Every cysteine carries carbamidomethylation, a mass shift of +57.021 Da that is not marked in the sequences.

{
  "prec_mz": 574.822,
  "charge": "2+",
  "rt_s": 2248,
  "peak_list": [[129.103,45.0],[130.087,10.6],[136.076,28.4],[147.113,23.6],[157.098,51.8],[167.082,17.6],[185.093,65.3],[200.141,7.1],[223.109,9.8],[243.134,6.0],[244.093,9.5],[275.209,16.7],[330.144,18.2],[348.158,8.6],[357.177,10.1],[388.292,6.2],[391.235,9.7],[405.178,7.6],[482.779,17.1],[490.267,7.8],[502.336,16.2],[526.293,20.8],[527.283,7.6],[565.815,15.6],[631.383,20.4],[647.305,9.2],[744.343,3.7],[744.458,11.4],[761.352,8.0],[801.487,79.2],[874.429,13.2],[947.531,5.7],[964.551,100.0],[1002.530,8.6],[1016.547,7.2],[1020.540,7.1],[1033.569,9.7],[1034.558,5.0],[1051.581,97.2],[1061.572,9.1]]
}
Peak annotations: 147.113 y1 | 275.209 y2 | 388.292 y3 | 502.336 y4 | 631.383 y5 | 744.458 y6 | 801.487 y7 | 964.551 y8 | 482.779 y8^2 | 1051.581 y9 | 526.293 y9^2 | 185.093 b2 | 348.158 b3 | 405.178 b4 | 647.305 b6 | 761.352 b7 | 874.429 b8 | 1002.530 b9 | 129.103 y1-H2O | 130.087 y1-NH3 | 947.531 y8-NH3 | 1033.569 y9-H2O | 1034.558 y9-NH3 | 167.082 b2-H2O | 330.144 b3-H2O | 157.098 a2 | 565.815 p-H2O^2 | 243.134 int(LE) | 244.093 int(EN) | 357.177 int(LEN) | 136.076 imm Y
Peptide: PSYGLENLKK (confidence 0.99)
Chemical formula: C52H85N13O16 | Monoisotopic mass: 1147.6237 Da | Protein: Follicle-stimulating hormone receptor (FSHR, P23945) | Protein's organism: Homo sapiens | Precursor neutral mass: 1147.629 Da | Residues whose order the peaks leave open: none

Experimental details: The sample comes from Homo sapiens. Tandem mass spectra were obtained by HCD.